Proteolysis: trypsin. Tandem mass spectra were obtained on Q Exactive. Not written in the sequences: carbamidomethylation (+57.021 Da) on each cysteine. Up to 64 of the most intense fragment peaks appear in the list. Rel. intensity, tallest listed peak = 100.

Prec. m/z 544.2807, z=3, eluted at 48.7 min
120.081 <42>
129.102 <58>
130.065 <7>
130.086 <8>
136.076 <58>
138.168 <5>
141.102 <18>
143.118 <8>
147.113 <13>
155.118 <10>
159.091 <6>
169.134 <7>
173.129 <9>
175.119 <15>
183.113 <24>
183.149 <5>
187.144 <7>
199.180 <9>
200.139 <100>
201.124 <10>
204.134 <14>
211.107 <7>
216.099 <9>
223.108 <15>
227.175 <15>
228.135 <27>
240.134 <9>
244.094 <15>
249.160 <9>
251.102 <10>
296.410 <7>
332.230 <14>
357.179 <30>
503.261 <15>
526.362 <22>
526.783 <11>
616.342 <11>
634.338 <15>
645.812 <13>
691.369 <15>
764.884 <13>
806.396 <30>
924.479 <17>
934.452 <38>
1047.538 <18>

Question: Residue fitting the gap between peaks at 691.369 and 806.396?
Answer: Observed difference: 115.027. Matching residue: aspartate (D). Residue mass: 115.027.

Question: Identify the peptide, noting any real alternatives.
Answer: NILNELQDETEKGK
Probability: 99%

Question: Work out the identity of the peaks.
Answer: a2 = 200.139, y1-H2O = 129.102, y8 = 934.452, internal LNE = 357.179, y7 = 806.396, b2 = 228.135, y9 = 1047.538, y6 = 691.369, y2 = 204.134, y3 = 332.230, y1 = 147.113, y11^2 = 645.812, y1-NH3 = 130.086, b2-NH3 = 211.107

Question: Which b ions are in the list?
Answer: b2.

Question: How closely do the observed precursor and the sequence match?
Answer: Error -0.4 ppm vs. calculated m/z 544.2809.